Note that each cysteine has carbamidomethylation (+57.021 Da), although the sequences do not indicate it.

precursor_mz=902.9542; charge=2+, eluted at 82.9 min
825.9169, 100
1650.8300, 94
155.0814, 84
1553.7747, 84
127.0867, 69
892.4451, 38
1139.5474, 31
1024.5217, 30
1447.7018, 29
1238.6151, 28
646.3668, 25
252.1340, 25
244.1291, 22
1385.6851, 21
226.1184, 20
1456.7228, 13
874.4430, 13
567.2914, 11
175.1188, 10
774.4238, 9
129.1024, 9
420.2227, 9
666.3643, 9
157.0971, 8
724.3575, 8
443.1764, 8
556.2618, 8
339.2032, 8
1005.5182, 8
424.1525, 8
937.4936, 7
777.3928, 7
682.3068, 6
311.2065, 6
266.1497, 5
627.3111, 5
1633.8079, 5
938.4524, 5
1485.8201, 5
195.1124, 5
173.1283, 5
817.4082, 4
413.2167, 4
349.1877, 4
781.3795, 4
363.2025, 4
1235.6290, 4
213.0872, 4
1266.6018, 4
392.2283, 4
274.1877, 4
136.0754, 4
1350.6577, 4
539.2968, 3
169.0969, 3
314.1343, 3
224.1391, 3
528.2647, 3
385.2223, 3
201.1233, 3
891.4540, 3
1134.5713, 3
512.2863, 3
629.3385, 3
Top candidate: GPPPAFVDSYQPFQVR [0.99]
Formula: C85H121N21O23
Theoretical neutral mass: 1803.8944 Da
Share of listed intensity explained: 78%
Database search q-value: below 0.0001
Neutral mass: 1803.894 Da
Matched peaks: 127.0867 a2, 136.0754 imm(Y), 155.0814 b2, 169.0969 int(PA), 175.1188 y1, 195.1124 int(PP), 224.1391 a3, 226.1184 int(QP), 252.1340 b3, 266.1497 int(PPA), 274.1877 y2, 349.1877 b4, 363.2025 int(PPPA), 385.2223 y3-NH3, 392.2283 a5, 413.2167 int(PPAF), 420.2227 b5, 512.2863 int(PPAFV), 539.2968 a6, 567.2914 b6, 627.3111 int(PPAFVD), 629.3385 y5-NH3, 646.3668 y5, 666.3643 b7, 774.4238 y6, 777.3928 y13(2+), 817.4082 y14-NH3(2+), 825.9169 y14(2+), 874.4430 y15(2+), 937.4936 y7, 1024.5217 y8, 1139.5474 y9, 1238.6151 y10, 1385.6851 y11, 1456.7228 y12, 1553.7747 y13, 1633.8079 y14-NH3, 1650.8300 y14

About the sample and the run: Species sampled: Methylocystis hydrogenophila. Sample conditions: strain: SC2; material: cells. Digestion protease: trypsin. Data were collected on Q Exactive.